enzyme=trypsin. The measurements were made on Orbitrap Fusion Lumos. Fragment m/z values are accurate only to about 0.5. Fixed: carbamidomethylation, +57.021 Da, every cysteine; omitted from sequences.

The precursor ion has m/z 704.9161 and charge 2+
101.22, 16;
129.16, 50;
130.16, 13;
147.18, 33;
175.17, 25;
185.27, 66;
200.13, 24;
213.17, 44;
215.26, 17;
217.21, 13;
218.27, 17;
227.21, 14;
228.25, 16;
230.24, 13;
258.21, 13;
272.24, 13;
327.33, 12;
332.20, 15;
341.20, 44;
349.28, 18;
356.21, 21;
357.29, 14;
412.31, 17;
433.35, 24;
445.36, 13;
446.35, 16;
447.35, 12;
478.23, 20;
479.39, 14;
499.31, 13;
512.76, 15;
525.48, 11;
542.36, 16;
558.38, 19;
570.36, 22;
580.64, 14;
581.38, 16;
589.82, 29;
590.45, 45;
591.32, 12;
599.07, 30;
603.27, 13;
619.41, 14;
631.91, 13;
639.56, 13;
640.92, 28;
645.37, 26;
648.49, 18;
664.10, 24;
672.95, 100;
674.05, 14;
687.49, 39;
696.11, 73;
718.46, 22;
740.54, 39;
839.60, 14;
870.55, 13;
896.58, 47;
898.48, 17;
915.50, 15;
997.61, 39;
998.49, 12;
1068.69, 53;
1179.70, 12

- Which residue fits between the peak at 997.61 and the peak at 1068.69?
  Peak-to-peak difference 71.08; matches alanine (A), residue mass 71.04.

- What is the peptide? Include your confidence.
  IVQATGVGLHTGKK, 0.99

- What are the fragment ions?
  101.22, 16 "?";
129.16, 50 "y1-H2O";
130.16, 13 "?";
147.18, 33 "y1";
175.17, 25 "?";
185.27, 66 "a2";
200.13, 24 "?";
213.17, 44 "b2";
215.26, 17 "?";
217.21, 13 "?";
218.27, 17 "?";
227.21, 14 "?";
228.25, 16 "?";
230.24, 13 "?";
258.21, 13 "y2-NH3";
272.24, 13 "?";
327.33, 12 "?";
332.20, 15 "y3";
341.20, 44 "b3";
349.28, 18 "?";
356.21, 21 "?";
357.29, 14 "?";
412.31, 17 "b4";
433.35, 24 "y4";
445.36, 13 "?";
446.35, 16 "?";
447.35, 12 "?";
478.23, 20 "?";
479.39, 14 "?";
499.31, 13 "y10^2";
512.76, 15 "?";
525.48, 11 "?";
542.36, 16 "a6";
558.38, 19 "?";
570.36, 22 "y5 or b6";
580.64, 14 "?";
581.38, 16 "?";
589.82, 29 "?";
590.45, 45 "?";
591.32, 12 "?";
599.07, 30 "y12^2";
603.27, 13 "?";
619.41, 14 "?";
631.91, 13 "b13^2";
639.56, 13 "?";
640.92, 28 "?";
645.37, 26 "?";
648.49, 18 "y13^2";
664.10, 24 "?";
672.95, 100 "?";
674.05, 14 "?";
687.49, 39 "?";
696.11, 73 "parent-H2O^2";
718.46, 22 "?";
740.54, 39 "y7";
839.60, 14 "y8";
870.55, 13 "?";
896.58, 47 "y9";
898.48, 17 "?";
915.50, 15 "?";
997.61, 39 "y10";
998.49, 12 "y10 13C";
1068.69, 53 "y11";
1179.70, 12 "y12-NH3"

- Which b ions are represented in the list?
  b2, b3, b4 and b13.